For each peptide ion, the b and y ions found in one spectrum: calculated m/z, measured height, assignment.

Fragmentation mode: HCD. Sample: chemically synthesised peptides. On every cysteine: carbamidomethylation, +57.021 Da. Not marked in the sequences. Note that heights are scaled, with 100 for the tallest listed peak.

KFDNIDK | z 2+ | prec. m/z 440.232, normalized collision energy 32
147.1128  51 <y1>
262.1397  58 <y2>
276.1707  4 <b2>
375.2238  14 <y3>
391.1976  8 <b3>
489.2667  23 <y4>
505.2405  8 <b4>
604.2937  41 <y5>
618.3246  8 <b5>
733.3515  15 <b6>
751.3621  100 <y6>

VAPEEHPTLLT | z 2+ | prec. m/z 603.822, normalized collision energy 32
120.0655  77 <y1>
171.1128  66 <b2>
233.1496  20 <y2>
380.6848  16 <b7^2>
518.7691  59 <y9^2>
544.3341  37 <y5>
554.2877  5 <y10^2>
663.3097  17 <b6>
681.3930  10 <y6>
760.3624  8 <b7>
861.4101  9 <b8>
939.4782  8 <y8>
974.4942  22 <b9>
1036.5310  100 <y9>
1087.5782  11 <b10>
1107.5681  7 <y10>

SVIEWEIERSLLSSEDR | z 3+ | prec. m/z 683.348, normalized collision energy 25
175.1190  5 <y1>
187.1077  46 <b2>
290.1459  4 <y2>
300.1918  17 <b3>
353.6719  3 <y6^2>
419.1885  2 <y3>
429.2344  11 <b4>
506.2205  8 <y4>
531.7805  6 <y9^2>
571.7957  8 <b9^2>
593.2526  34 <y5>
596.3018  9 <y10^2>
615.3137  13 <b5>
652.8439  17 <y11^2>
706.3366  37 <y6>
717.3652  34 <y12^2>
728.3958  1 <b12^2>
744.3563  2 <b6>
810.4048  86 <y13^2>
819.4207  3 <y7>
874.9261  78 <y14^2>
906.4527  4 <y8>
931.4681  100 <y15^2>
1229.6161  4 <b10>
1342.7002  4 <b11>

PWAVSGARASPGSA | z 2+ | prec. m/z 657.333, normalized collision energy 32
177.0870  3 <y2>
284.1393  67 <b2>
331.1612  23 <y4>
355.1765  61 <b3>
418.1932  3 <y5>
454.2449  15 <b4>
492.2565  3 <b10^2>
541.2769  6 <b5>
569.2936  3 <b12^2>
612.8096  3 <b13^2>
645.3315  4 <y7>
773.3900  23 <y9>
860.4221  72 <y10>
896.4737  4 <b9>
959.4905  51 <y11>
983.5057  17 <b10>
1030.5276  100 <y12>
1216.6069  19 <y13>

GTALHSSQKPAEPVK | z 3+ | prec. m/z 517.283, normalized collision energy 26
147.1128  17 <y1>
159.0764  17 <b2>
230.1135  11 <b3>
320.6869  44 <y6^2>
343.2340  17 <y3>
455.7407  11 <b9^2>
480.2565  11 <b5>
535.7957  22 <y10^2>
604.3251  83 <y11^2>
640.3665  100 <y6>
652.8333  6 <b13^2>
660.8671  33 <y12^2>
696.3857  72 <y13^2>
702.3675  28 <b14^2>
782.3792  28 <b8>
910.4741  11 <b9>

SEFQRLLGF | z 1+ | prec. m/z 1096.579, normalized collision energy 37
166.0863  9 <y1>
217.0819  100 <b2>
364.1503  44 <b3>
492.2089  20 <b4>
605.3770  16 <y5>
648.3100  81 <b5>
761.3940  12 <b6>
880.5040  56 <y7>
931.4996  16 <b8>

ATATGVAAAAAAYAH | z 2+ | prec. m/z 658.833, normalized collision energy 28
156.0768  37 <y1>
173.0921  33 <b2>
227.1139  30 <y2>
244.1292  7 <b3>
345.1768  26 <b4>
390.1772  31 <y3>
402.1983  18 <b5>
408.7036  1 <y9^2>
458.2378  2 <y10^2>
461.2143  25 <y4>
501.2667  25 <b6>
532.2514  29 <y5>
537.2723  6 <y12^2>
572.3038  12 <b7>
572.7909  4 <y13^2>
603.2885  37 <y6>
643.3409  8 <b8>
674.3256  43 <y7>
714.3781  4 <b9>
745.3628  55 <y8>
785.4152  2 <b10>
816.3999  100 <y9>
856.4523  1 <b11>
915.4683  16 <y10>
972.4897  37 <y11>
1073.5375  16 <y12>
1144.5746  7 <y13>

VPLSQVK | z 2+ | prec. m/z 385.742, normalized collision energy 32
147.1128  11 <y1>
197.1284  5 <b2>
246.1812  12 <y2>
336.2080  100 <y6^2>
374.2398  4 <y3>
461.2718  66 <y4>
525.3031  9 <b5>
574.3559  72 <y5>
671.4086  39 <y6>

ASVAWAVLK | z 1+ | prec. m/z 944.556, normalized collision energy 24
260.1969  7 <y2>
329.1819  10 <b4>
359.2653  29 <y3>
430.3024  40 <y4>
515.2612  17 <b5>
586.2984  61 <b6>
616.3817  37 <y5>
685.3668  100 <b7>
687.4188  14 <y6>
786.4872  8 <y7>
798.4509  53 <b8>

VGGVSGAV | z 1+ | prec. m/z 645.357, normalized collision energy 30
118.0863  7 <y1>
189.1234  16 <y2>
313.1870  20 <b4>
333.1768  13 <y4>
400.2191  19 <b5>
457.2405  72 <b6>
528.2776  100 <b7>

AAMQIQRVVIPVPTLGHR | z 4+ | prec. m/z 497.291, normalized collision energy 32
143.0815  10 <b2>
175.1190  7 <y1>
241.6453  1 <y4^2>
274.1220  2 <b3>
312.1779  2 <y2>
340.6956  54 <y6^2>
369.1993  13 <y3>
400.2158  13 <b7^2>
402.1806  2 <b4>
438.7561  5 <y8^2>
449.7500  18 <b8^2>
482.2834  18 <y4>
495.2982  2 <y9^2>
499.2842  13 <b9^2>
555.8262  3 <b10^2>
583.3311  21 <y5>
604.3526  3 <b11^2>
680.3839  100 <y6>
736.4464  1 <y13^2>
779.4523  3 <y7>
792.9885  3 <y14^2>
799.4243  3 <b7>
857.0178  2 <y15^2>
876.5050  23 <y8>
898.4927  6 <b8>
989.5891  2 <y9>
997.5612  13 <b9>
1110.6453  8 <b10>

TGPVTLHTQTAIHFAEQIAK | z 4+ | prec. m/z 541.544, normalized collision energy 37
147.1128  91 <y1>
159.0764  75 <b2>
218.1499  81 <y2>
331.2340  25 <y3>
355.1976  7 <b4>
459.2926  18 <y4>
472.2534  59 <y8^2>
502.2684  31 <b14^3>
528.7955  9 <y9^2>
532.2827  39 <y14^3>
564.3140  15 <y10^2>
569.9774  10 <y15^3>
588.3351  26 <y5>
603.6600  20 <y16^3>
614.8379  10 <y11^2>
636.6828  13 <y17^3>
659.3723  79 <y6>
669.0337  6 <y18^3>
679.3647  10 <b13^2>
729.3910  45 <y13^2>
788.4175  7 <b15^2>
797.9205  37 <y14^2>
806.4407  100 <y7>
807.4359  44 <b8>
854.4625  8 <y15^2>
904.9863  13 <y16^2>
943.4996  50 <y8>
954.5205  7 <y17^2>
1056.5836  7 <y9>
1228.6685  18 <y11>
1356.7271  11 <y12>

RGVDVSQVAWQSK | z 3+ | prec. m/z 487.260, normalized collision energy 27
147.1128  3 <y1>
234.1448  10 <y2>
264.1505  2 <b5^2>
274.6450  1 <y4^2>
307.6665  10 <b6^2>
310.1635  6 <y5^2>
313.1983  2 <b3>
359.6978  3 <y6^2>
362.2034  14 <y3>
371.6957  4 <b7^2>
421.2299  5 <b8^2>
428.2252  58 <b4>
527.2936  63 <b5>
548.2827  43 <y4>
549.7881  1 <b10^2>
614.3256  24 <b6>
619.3198  100 <y5>
718.3882  51 <y6>
742.3842  79 <b7>
841.4526  9 <b8>
846.4468  10 <y7>
912.4897  5 <b9>
933.4789  2 <y8>

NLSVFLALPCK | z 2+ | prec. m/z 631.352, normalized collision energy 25
147.1128  2 <y1>
228.1343  41 <b2>
307.1435  2 <y2>
315.1663  15 <b3>
404.1962  48 <y3>
414.2347  5 <b4>
517.2803  12 <y4>
561.3031  2 <b5>
574.3308  4 <y10^2>
588.3174  17 <y5>
701.4014  21 <y6>
848.4698  100 <y7>
858.5084  2 <b8>
947.5383  17 <y8>
1034.5703  44 <y9>